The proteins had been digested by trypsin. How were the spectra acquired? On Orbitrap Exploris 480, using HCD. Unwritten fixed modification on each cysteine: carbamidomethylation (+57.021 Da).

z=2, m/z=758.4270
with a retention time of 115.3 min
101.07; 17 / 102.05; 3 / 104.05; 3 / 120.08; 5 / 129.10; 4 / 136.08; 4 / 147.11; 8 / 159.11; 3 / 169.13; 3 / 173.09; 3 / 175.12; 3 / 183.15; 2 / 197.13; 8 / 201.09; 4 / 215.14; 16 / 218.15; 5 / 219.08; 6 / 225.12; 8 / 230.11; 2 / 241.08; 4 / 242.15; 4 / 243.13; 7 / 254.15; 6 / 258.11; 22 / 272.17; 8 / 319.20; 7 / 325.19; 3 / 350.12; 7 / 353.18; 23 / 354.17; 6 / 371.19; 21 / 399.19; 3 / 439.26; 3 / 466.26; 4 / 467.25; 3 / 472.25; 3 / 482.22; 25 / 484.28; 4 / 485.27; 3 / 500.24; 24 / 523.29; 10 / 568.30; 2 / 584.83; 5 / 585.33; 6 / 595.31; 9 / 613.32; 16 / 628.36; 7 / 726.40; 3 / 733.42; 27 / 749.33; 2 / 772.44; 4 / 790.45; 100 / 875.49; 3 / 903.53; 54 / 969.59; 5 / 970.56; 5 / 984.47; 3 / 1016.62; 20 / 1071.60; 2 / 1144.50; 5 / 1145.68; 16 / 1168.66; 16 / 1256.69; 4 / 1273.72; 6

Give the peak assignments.
147.11 y1, 218.15 y2, 319.20 y3, 466.26 y4, 523.29 y5, 733.42 y7, 790.45 y8, 903.53 y9, 1016.62 y10, 1273.72 y12, 243.13 b2, 371.19 b3, 500.24 b4, 613.32 b5, 726.40 b6, 129.10 y1-H2O, 772.44 y8-H2O, 1256.69 y12-NH3, 628.36 y12-H2O++, 225.12 b2-H2O, 353.18 b3-H2O, 354.17 b3-NH3, 482.22 b4-H2O, 595.31 b5-H2O, 102.05 a1, 215.14 a2, 173.09 internal TA, 230.11 internal QE-CO, 242.15 internal IQ, 258.11 internal QE, 325.19 internal GPLG, 484.28 internal IQEL, 101.07 imm(Q), 120.08 imm(F)

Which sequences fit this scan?
1. EIQELIGPLGFTAK, probability 0.99

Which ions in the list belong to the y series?
y1, y2, y3, y4, y5, y7, y8, y9, y10 and y12.